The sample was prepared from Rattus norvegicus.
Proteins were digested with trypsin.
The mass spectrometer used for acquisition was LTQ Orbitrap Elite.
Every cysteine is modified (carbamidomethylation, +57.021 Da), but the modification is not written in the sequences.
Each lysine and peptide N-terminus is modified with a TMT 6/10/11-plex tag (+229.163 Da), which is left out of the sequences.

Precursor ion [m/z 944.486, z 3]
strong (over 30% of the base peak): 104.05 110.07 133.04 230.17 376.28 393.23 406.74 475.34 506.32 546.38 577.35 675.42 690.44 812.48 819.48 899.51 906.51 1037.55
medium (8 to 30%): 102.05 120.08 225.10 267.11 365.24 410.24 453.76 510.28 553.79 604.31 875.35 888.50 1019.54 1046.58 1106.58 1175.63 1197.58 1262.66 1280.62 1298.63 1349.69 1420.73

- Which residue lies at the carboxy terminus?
  The residue is lysine (K).

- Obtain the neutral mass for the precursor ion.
  It comes to 2830.436 Da, via (m/z − 1.00728) × 3.

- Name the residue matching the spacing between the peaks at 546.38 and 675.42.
  The residue mass of glutamate (E) is 129.04, which matches the gap of 129.04.

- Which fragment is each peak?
  y1+ at 376.28, y2+ at 475.34, y3+ at 546.38, y4+ at 675.42, y5+ at 812.48, y5++ at 406.74, y6+ at 899.51, y7+ at 1046.58, y8+ at 1175.63, y9+ at 1262.66, y10+ at 1349.69, y11+ at 1420.73, b1+ at 393.23, b2+ at 506.32, b3+ at 577.35, b4+ at 690.44, b5+ at 819.48, b6+ at 906.51, b7+ at 1037.55, b8+ at 1197.58, b9+ at 1298.63, b6-H2O+ at 888.50, b7-H2O+ at 1019.54, b9-H2O+ at 1280.62, a1+ at 365.24, internal SH at 225.10, internal HE at 267.11, immonium E at 102.05, immonium M at 104.05, immonium H at 110.07, immonium F at 120.08, immonium C(cam) at 133.04, intact tag at 230.17

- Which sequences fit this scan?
  YLALESMCTLASSEFSHEAVK
Estimated confidence: firm

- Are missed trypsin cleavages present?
  Count: 0.

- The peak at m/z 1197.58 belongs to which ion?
  The peak at m/z 1197.58 is assigned to b8+, which represents the first 8 residues (YLALESMC), charge 1+.

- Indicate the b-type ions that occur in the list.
  b1, b2, b3, b4, b5, b6, b7, b8 and b9.

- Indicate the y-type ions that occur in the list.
  y1, y2, y3, y4, y5, y6, y7, y8, y9, y10 and y11.